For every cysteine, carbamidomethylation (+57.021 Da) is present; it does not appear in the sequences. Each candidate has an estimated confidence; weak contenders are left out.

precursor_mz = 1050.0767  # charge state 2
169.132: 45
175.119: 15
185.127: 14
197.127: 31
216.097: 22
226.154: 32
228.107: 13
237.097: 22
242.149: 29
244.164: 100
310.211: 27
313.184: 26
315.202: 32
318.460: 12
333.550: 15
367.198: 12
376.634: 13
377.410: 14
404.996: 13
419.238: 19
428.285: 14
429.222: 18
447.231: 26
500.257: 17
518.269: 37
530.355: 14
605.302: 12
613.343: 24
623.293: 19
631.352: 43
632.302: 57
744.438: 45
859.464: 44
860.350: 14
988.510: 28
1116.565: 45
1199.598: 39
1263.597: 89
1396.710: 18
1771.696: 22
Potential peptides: {"(ac)-HGPIALIDEQM(ox)PVIVIAPK": 0.90}
PTMs: acetylation on the N-terminus and oxidation on M11; Monoisotopic mass: 2098.1496 Da; Intensity explained: 77%; Bond coverage: 12 of 18; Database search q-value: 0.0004; Organism: Flavobacterium johnsoniae; Neutral mass: 2098.139 Da; Order not shown by the fragments: H1-G2, P3-I4, P12-V15, P18-K19
Explained peaks: 169.132 = int(PV-CO) | 185.127 = int(IA) | 197.127 = int(PV) | 226.154 = y2-H2O | 237.097 = b2 | 244.164 = y2 | 310.211 = int(PVI) | 315.202 = y3 | 419.238 = a4 | 428.285 = y4 | 429.222 = b4-H2O | 447.231 = b4 | 500.257 = b5-H2O | 518.269 = b5 | 613.343 = b6-H2O | 623.293 = b11-H2O++ | 631.352 = b6 | 632.302 = b11++ | 744.438 = b7 | 859.464 = b8 | 988.510 = b9 | 1116.565 = b10 | 1199.598 = b11-CH4SO | 1263.597 = b11

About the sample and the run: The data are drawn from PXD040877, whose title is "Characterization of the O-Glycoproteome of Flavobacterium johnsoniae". Organism(s): Flavobacterium johnsoniae UW101. Sample conditions: strain: UW101; material: soluble fraction; extract: SDS-PAGE gel bands, trypsin digest. Digest: trypsin. Source instrument: Orbitrap Fusion Lumos.